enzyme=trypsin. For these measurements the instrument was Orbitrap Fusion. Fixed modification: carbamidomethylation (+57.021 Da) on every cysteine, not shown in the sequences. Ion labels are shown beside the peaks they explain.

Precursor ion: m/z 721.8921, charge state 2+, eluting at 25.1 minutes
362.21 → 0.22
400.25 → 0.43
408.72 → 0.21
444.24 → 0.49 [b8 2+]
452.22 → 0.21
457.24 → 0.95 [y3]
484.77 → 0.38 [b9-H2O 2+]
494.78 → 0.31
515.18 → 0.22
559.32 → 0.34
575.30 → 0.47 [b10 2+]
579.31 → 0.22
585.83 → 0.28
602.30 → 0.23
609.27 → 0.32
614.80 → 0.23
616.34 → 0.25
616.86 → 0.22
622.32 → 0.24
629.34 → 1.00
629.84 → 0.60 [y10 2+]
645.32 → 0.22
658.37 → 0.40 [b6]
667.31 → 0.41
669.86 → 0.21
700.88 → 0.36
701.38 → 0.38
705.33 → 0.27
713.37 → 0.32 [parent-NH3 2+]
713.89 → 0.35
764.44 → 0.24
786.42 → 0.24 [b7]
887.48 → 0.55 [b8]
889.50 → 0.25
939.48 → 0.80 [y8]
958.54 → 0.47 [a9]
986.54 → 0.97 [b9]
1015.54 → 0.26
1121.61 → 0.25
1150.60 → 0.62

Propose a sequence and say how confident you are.
AIYRPGQTVYFK
P(correct): 0.99
Alternative assignments: none in contention

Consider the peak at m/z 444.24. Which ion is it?
m/z: 444.24 | Ion: b8 2+ | Description: the first 8 residues (AIYRPGQT), charge 2+

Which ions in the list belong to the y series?
y3, y8 and y10.